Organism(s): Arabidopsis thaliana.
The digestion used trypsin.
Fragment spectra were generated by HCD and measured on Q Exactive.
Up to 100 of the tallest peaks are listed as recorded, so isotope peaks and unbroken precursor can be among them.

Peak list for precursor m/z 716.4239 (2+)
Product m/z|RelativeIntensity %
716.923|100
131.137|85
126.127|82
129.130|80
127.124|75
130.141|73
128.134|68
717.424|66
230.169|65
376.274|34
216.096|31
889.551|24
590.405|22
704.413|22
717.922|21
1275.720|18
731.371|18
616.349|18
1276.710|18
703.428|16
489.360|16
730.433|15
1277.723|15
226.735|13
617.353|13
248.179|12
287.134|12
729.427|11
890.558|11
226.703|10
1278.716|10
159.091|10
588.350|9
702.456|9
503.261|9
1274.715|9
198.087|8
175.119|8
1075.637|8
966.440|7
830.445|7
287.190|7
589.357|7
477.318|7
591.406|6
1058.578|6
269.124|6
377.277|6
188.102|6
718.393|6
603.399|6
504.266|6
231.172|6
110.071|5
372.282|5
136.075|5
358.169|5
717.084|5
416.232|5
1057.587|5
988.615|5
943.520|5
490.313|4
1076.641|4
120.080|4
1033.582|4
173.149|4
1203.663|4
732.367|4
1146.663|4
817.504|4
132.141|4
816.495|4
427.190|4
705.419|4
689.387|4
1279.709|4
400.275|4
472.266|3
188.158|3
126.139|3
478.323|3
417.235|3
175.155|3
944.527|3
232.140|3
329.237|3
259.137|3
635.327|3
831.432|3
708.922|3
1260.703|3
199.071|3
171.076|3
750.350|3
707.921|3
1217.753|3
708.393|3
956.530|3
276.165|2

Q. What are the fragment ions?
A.
ion	m/z
reporter ion	126.13
reporter ion	127.12
reporter ion	128.13
reporter ion	129.13
reporter ion	130.14
reporter ion	131.14
reporter ion isotope	132.14
tag ion	230.17
tag ion isotope	231.17
b1	287.19
y1	376.27
y1 isotope	377.28
b2	416.23
y2	477.32
y2 isotope	478.32
b3	503.26
b3 isotope	504.27
y3-H2O	588.35
y3-H2O isotope	589.36
b4	616.35
b4 isotope	617.35
y4	703.43
p-NH3^2	707.92
b5	729.43
y5	816.50
y5 isotope	817.50

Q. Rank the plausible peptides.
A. (tmt)-GESIIPETK(tmt) (very high, 99%)